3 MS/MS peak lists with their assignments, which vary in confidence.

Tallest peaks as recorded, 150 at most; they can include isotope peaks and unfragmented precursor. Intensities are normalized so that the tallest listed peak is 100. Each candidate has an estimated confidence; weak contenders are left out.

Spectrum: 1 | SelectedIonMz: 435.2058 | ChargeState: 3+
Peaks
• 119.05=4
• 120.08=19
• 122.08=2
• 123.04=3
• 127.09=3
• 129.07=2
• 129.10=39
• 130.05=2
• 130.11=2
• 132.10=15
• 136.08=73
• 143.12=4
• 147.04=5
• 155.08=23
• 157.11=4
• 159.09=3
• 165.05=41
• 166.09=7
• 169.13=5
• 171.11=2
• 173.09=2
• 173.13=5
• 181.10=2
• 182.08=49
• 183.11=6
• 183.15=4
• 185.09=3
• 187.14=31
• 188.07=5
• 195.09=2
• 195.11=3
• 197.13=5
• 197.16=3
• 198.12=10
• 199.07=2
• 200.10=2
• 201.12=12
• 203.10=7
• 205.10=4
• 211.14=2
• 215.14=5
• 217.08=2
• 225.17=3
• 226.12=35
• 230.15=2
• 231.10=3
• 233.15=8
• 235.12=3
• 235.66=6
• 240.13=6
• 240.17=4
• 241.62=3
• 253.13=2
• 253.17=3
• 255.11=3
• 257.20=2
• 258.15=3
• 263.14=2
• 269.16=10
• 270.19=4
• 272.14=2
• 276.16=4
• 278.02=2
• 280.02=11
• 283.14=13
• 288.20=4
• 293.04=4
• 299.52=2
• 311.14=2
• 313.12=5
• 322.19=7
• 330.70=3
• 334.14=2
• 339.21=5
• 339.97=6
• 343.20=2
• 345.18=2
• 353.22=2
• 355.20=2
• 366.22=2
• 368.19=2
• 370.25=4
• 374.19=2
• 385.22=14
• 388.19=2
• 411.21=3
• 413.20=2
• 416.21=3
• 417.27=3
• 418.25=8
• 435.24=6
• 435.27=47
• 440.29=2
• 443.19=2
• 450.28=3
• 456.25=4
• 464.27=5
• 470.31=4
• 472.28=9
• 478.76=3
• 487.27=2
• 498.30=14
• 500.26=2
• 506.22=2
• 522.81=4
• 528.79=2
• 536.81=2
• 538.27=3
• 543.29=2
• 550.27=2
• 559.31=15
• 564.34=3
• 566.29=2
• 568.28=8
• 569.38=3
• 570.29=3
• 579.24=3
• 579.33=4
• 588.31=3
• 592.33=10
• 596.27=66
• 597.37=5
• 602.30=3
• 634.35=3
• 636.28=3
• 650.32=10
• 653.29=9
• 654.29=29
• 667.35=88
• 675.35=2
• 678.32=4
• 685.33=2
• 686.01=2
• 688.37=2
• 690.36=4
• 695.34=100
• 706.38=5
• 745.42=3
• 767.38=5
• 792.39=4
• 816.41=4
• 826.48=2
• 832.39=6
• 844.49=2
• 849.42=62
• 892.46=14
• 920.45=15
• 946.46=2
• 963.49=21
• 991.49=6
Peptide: RMHGNVPGAAMY (prob. 0.99)
Residues the ladder does not order: R1-G4
Interpreted peaks: 695.34 -> b_6; 667.35 -> a_6; 136.08 -> imm. Y; 596.27 -> b_5; 849.42 -> b_8; 182.08 -> y_1; 226.12 -> int. PGA; 963.49 -> a_10; 920.45 -> b_9; 892.46 -> a_9; 568.28 -> a_5; 832.39 -> b_8-NH3; 991.49 -> b_10; 313.12 -> y_2; 678.32 -> b_6-NH3; 792.39 -> b_7; 241.62 -> b_4²⁺; 579.24 -> b_5-NH3; 416.21 -> b_8-H2O²⁺; 368.19 -> int. GNVP; 200.10 -> int. GAA; 388.19 -> b_7-NH3²⁺

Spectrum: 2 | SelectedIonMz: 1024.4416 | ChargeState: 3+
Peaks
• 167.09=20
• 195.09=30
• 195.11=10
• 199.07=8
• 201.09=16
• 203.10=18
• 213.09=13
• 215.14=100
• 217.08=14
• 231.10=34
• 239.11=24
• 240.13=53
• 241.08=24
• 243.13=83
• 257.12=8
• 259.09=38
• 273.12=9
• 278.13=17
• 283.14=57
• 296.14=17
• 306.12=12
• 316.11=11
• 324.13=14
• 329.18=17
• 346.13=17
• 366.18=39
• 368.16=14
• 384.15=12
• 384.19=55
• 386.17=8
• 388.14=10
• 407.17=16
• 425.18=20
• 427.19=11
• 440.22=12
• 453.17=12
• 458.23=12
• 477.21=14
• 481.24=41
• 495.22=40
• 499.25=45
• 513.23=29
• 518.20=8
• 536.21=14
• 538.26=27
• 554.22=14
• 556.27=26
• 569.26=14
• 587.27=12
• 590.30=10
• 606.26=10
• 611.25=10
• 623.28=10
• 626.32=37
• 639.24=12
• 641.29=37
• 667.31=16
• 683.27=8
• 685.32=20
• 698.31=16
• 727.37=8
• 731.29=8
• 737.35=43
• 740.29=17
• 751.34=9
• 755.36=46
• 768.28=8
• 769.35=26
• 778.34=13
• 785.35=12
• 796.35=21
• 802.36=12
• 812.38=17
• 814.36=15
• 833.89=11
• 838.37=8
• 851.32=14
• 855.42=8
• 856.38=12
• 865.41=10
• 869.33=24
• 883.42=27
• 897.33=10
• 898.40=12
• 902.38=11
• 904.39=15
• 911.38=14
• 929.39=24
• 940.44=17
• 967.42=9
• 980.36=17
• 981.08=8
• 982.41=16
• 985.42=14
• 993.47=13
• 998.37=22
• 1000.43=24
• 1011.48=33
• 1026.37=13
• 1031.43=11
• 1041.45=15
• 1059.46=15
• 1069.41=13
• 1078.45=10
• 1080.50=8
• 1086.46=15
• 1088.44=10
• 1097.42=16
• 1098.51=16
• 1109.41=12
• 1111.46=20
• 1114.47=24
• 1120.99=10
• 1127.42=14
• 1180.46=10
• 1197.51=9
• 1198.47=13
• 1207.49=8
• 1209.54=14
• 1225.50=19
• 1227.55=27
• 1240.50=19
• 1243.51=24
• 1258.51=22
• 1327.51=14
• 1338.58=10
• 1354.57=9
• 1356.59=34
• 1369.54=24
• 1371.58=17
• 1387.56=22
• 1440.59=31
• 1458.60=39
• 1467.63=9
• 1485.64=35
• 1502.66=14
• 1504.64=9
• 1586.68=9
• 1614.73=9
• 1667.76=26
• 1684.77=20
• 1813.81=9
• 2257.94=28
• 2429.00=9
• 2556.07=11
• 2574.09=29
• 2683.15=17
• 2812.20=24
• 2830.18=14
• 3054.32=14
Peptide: unknown

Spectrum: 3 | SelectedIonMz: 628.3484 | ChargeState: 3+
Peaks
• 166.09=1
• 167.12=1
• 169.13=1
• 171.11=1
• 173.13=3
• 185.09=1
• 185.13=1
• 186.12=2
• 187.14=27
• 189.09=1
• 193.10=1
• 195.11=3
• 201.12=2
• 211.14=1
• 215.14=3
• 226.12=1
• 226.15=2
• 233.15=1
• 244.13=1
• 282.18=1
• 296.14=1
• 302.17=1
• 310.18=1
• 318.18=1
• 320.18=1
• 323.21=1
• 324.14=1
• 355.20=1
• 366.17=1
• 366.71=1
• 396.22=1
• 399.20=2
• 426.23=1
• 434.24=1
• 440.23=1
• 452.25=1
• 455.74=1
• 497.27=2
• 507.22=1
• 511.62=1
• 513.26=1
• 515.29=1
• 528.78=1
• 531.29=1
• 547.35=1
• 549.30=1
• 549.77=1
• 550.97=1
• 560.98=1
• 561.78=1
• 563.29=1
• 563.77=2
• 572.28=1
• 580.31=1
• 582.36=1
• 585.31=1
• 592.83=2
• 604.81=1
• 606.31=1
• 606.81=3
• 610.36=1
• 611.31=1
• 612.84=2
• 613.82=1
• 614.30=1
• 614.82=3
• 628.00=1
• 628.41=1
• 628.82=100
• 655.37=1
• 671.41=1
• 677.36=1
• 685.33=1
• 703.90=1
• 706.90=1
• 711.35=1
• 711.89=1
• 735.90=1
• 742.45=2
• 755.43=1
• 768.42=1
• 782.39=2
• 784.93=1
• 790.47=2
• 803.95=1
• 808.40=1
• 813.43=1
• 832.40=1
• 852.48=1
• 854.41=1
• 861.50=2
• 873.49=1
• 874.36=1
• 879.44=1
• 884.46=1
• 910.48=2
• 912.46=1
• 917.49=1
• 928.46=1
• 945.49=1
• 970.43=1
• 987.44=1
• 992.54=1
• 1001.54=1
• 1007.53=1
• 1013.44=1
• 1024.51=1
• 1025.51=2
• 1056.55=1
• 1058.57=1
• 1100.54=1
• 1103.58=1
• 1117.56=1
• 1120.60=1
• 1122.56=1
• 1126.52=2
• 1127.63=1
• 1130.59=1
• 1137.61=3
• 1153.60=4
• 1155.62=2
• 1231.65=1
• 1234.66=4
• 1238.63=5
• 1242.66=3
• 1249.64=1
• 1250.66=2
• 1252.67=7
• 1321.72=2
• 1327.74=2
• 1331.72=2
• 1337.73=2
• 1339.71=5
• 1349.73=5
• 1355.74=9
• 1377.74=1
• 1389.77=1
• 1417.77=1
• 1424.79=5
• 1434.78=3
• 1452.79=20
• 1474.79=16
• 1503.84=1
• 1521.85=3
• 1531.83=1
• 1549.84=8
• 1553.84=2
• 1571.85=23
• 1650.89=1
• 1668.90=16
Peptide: TIPPPKEQMAKDKVSLT (prob. 0.99)
Residues the ladder does not order: T1-I2, K11-D12, K13-V14, L16-T17
Interpreted peaks: 187.14 -> a_2; 1571.85 -> y_14; 1668.90 -> y_15; 1474.79 -> y_13; 215.14 -> b_2; 1553.84 -> y_14-H2O; 790.47 -> y_7; 861.50 -> y_8; 323.21 -> int. PPK; 233.15 -> y_2; 547.35 -> y_5; 1650.89 -> b_15; 302.17 -> y_3-H2O; 873.49 -> b_8-H2O; 711.35 -> int. PPKEQM; 685.33 -> int. PKEQMA; 1377.74 -> y_12; 614.30 -> int. PKEQM; 1249.64 -> y_11; 992.54 -> y_9; 1120.60 -> y_10; 452.25 -> int. PPKE; 677.36 -> int. PPPKEQ; 549.30 -> int. PPPKE; 355.20 -> int. PKE; 580.31 -> int. PPKEQ; 1231.65 -> y_11-H2O; 1103.58 -> y_10-NH3; 320.18 -> y_3

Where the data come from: Organism of origin: Caenorhabditis elegans. Digested with chymotrypsin.